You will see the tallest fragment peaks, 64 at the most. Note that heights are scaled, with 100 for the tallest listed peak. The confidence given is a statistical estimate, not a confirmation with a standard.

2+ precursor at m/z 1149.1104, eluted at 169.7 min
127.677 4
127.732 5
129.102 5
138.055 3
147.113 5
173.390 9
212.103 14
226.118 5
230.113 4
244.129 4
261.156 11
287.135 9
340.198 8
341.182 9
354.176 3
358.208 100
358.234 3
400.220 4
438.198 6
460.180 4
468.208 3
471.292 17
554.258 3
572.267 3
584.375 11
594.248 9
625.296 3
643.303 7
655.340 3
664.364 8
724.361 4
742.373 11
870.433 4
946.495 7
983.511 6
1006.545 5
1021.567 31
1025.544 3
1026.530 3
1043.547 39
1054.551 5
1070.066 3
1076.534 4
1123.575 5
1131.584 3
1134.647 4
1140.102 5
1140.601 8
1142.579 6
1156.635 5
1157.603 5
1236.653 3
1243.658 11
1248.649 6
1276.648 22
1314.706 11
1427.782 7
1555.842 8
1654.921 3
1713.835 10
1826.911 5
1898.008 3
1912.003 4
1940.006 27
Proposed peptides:
#1 SAQLGDAVQLASLPPAGDILPNK with a sodium ion in place of a proton (+21.982 Da) (unlocalised) - good
Observed mass: 2296.206 Da
Peak labels: 129.102 y1-18, 147.113 y1, 212.103 internal PN, 226.118 internal PAG, 244.129 y2-17, 261.156 y2, 287.135 b3, 340.198 y3-18, 341.182 y3-17, 358.208 y3, 400.220 b4, 460.180 internal PPAGD(na), 471.292 y4, 554.258 b6-18, 572.267 b6, 584.375 y5, 625.296 b7-18, 643.303 b7, 724.361 b8-18, 742.373 b8, 870.433 b9, 946.495 y9, 983.511 b10, 1025.544 y10-18, 1026.530 y10-17, 1043.547 y10, 1054.551 b11, 1070.066 y21^2, 1123.575 b12-18, 1140.102 p-18^2, 1140.601 p-17^2, 1156.635 y11, 1236.653 b13-18, 1243.658 y12, 1314.706 y13, 1427.782 y14, 1555.842 y15, 1654.921 y16, 1713.835 b18, 1826.911 b19, 1898.008 y19, 1912.003 a20, 1940.006 b20

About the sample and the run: Recorded for this sample: organism: human gut microbiota; material: fecal microbes (stool). Proteins were digested with trypsin. Spectra were acquired by HCD fragmentation; the instrument was Orbitrap Fusion.